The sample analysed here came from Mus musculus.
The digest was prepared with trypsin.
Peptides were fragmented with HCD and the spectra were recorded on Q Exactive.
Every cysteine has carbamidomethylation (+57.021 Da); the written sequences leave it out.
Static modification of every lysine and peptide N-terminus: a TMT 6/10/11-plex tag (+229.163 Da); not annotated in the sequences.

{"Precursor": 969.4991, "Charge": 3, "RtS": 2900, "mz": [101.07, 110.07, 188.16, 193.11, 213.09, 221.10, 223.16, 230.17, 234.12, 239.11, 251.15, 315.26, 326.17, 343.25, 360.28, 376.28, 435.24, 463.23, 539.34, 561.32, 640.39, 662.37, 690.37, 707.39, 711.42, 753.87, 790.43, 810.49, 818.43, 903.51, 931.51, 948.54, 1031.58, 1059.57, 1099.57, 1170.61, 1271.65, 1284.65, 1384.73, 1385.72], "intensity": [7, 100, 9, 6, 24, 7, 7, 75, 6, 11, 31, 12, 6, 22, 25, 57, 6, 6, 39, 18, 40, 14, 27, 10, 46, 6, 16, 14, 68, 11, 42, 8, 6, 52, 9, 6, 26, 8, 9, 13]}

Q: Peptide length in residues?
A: Its length is 20 residues.

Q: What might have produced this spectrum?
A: IW(+31.99)EQIQPDLHTNAECVATYK (0.90)

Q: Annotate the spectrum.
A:
imm. Q 101.07
imm. H 110.07
int. PD 213.09
int. HT-H2O 221.10
int. LH-CO 223.16
whole tag 230.17
int. HT 239.11
int. LH 251.15
a_1+ 315.26
int. PDL 326.17
b_1+ 343.25
y_1+ 376.28
int. PDLH 463.23
y_2+ 539.34
b_2+ 561.32
y_3+ 640.39
a_3+ 662.37
b_3+ 690.37
y_4+ 711.42
a_4+ 790.43
y_5+ 810.49
b_4+ 818.43
a_5+ 903.51
b_5+ 931.51
a_6+ 1031.58
b_6+ 1059.57
y_7+ 1099.57
y_8+ 1170.61
b_8+ 1271.65
y_9+ 1284.65
b_9+ 1384.73

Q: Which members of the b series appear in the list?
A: b1, b2, b3, b4, b5, b6, b8 and b9.

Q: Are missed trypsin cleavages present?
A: None were missed.

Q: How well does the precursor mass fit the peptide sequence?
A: The calculated m/z is 969.4968, so the error is +2.4 ppm.

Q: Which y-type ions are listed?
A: y1, y2, y3, y4, y5, y7, y8 and y9.